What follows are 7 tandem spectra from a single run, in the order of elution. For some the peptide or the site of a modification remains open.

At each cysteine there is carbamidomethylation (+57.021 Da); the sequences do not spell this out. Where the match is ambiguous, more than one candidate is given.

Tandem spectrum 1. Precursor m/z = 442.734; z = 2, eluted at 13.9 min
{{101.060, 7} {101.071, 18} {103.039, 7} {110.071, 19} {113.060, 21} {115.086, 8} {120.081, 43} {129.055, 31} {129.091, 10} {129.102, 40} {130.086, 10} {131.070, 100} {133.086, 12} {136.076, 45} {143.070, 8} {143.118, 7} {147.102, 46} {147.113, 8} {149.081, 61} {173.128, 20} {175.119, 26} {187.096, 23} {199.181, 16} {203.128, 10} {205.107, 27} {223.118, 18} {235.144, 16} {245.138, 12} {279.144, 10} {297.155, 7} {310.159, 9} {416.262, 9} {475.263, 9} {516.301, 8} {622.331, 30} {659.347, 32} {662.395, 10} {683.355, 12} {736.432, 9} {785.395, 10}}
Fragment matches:
120.081 imm F
136.076 imm Y
175.119 y1
235.144 a2
475.263 y4
622.331 y5
785.395 y6
Interpretation: VYFVSNR
Reliability: 80%
Lower-ranked matches: other, 20%

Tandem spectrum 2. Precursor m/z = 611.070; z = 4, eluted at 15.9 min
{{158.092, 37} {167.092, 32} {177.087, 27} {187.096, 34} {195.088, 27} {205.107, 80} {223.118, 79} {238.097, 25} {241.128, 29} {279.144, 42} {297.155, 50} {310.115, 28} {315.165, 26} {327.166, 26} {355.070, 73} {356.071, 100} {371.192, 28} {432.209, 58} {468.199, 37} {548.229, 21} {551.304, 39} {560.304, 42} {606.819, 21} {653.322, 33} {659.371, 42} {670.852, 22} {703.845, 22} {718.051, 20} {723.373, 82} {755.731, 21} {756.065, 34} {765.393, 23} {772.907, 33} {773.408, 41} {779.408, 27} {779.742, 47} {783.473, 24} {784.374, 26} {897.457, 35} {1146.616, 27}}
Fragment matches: no assignments
Interpretation: unknown

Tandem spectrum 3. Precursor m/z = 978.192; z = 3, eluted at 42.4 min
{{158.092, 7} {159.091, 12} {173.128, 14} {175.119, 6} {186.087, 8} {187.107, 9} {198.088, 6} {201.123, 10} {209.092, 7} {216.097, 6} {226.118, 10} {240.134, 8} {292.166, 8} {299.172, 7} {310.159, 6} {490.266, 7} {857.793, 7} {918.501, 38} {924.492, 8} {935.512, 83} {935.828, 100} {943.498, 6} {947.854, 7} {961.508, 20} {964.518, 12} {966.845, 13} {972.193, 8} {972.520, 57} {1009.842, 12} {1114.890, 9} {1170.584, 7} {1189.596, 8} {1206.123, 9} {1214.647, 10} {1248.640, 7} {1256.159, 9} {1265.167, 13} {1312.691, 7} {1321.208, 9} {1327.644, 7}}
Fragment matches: no assignments
Interpretation: unassigned

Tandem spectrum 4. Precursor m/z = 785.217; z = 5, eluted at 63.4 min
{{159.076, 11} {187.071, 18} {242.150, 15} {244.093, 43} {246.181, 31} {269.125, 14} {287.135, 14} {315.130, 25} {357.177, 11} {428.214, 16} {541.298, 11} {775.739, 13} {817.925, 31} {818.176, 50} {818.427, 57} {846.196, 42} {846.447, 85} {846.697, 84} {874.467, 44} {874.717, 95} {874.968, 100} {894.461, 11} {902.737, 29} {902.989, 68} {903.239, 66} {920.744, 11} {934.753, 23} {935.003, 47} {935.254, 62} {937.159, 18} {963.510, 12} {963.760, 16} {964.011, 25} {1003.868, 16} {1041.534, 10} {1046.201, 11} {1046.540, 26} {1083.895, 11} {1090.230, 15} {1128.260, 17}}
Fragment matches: no assignments
Interpretation: no reliable match

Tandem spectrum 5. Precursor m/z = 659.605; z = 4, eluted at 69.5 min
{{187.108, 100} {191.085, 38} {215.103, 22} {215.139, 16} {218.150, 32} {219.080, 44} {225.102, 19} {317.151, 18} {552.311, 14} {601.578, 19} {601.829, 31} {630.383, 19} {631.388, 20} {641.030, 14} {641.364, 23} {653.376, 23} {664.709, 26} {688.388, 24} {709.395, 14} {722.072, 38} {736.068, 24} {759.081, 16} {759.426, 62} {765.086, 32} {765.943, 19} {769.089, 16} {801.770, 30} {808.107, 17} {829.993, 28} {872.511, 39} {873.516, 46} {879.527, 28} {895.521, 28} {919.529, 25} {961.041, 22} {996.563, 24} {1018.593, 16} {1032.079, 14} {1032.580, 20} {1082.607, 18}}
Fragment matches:
187.108 a2
215.103 b2
641.030 y17 3+
641.364 y17 3+ 13C
664.709 y18 3+
688.388 y19 3+
709.395 y6
722.072 y20 3+
765.086 y21 3+
895.521 y16 2+
961.041 y17 2+
996.563 y18 2+
1032.079 y19 2+
1032.580 y19 2+ 13C
1082.607 y20 2+
Interpretation: DVQETAAMAVISRVIGERSSQLFK
Reliability: 90%
Elemental formula: C113H191N33O37S
Calculated mass: 2634.3799 Da
Source protein: Alpha-N-acetylglucosaminidase (Naglu, Q9VLL5)

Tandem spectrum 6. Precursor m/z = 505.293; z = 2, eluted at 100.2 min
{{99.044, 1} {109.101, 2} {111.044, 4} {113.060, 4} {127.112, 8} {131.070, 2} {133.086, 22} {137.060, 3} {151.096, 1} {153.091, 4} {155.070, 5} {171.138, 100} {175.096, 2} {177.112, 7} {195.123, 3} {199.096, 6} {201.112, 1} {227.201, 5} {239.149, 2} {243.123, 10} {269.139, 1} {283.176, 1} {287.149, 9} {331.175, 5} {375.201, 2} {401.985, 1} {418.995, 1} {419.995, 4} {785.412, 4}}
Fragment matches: no assignments
Interpretation: unassigned

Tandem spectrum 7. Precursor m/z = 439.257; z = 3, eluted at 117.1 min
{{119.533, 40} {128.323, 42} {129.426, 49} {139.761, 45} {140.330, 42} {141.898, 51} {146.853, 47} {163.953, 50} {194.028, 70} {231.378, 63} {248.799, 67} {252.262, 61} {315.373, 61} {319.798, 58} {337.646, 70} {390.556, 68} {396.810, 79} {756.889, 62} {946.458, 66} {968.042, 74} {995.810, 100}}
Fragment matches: no assignments
Interpretation: unidentified

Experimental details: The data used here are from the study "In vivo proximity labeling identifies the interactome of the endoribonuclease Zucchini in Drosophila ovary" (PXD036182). Sample organism: Drosophila melanogaster. Conditions of this sample: material: ovary; genotype: transgenic Zucchini-TurboID; treatment: bait: Zucchini-TurboID; extract: streptavidin-enriched biotinylated peptides. Enzyme: trypsin. Fragmentation was carried out by HCD, with Orbitrap Eclipse as the instrument.